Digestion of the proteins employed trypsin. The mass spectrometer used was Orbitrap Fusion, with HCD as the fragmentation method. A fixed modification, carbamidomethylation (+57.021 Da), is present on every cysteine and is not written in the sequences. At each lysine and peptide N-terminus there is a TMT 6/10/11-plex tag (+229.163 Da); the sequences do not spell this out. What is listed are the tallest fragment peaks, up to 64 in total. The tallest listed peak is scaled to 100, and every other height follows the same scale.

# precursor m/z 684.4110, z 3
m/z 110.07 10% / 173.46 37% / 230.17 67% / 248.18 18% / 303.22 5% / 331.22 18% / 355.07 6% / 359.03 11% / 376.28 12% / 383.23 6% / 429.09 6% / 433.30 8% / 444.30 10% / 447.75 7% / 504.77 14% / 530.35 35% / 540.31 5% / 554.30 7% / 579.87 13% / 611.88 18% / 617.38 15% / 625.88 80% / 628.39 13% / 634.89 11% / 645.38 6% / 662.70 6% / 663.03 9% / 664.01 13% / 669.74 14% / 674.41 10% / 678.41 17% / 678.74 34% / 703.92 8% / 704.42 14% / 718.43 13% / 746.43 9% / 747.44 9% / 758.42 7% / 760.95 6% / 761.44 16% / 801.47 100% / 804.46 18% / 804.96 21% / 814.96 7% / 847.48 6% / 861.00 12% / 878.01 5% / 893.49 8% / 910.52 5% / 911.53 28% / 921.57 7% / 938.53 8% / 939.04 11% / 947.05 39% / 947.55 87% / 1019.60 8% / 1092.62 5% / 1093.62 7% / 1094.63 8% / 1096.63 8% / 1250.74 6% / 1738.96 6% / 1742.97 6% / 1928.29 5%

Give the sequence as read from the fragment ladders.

At charge 3+, a precursor m/z of 684.4110 gives a neutral mass of 2050.211 Da.

y ions: C-terminus first, starting mass water plus a proton (19.018):
y1 376.28: +357.26 = K(+229.16)
y2 433.30: +57.02 = G
y3 530.35: +97.05 = P
y4 617.38: +87.03 = S
y5 704.42: +87.04 = S
y6 801.47: +97.05 = P
Gap between the last y ion and the whole peptide (MH+): 1249.75 = an unassigned stretch

b series, read from the N-terminus, beginning at a proton (1.007):
b1 331.22: +330.21 = T with the terminal +229.16
b2 444.30: +113.08 = L/I
b4 645.38: +201.08 = maybe N + S; order not shown
b5 746.43: +101.05 = T
b6 893.49: +147.06 = F
b7 1250.74: +357.25 = K(+229.16)

These singly charged ions give only part of the sequence: TL<201.08>TFKPSSPGK. L = Leu or Ile.

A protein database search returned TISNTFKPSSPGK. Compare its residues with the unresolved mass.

SN accounts for the 201.08 gap (calc. 201.075).
Its calculated mass is 2050.203 Da, and the precursor gives 2050.211.

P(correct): 0.99
Fragment assignments: y1 +K = 376.28, y2 +G = 433.30, y3 +P = 530.35, y4 +S = 617.38, y5 +S = 704.42, y6 +P = 801.47, y7(2+) +K = 579.87, y9(2+) +TF = 703.92, y10(2+) +N = 760.95, y11(2+) +S = 804.46, y12(2+) +I = 861.00, b1 +T = 331.22, b2 +I = 444.30, b4 +SN = 645.38, b5 +T = 746.43, b6 +F = 893.49, b7 +K = 1250.74, b7(2+) = 625.88, b8(2+) +P = 674.41, b10(2+) +SS = 761.44, a1 = 303.22, a5 = 718.43, prec-H2O(3+) = 678.41, prec-NH3(3+) = 678.74, whole tag = 230.17, y11(2+) isotope = 804.96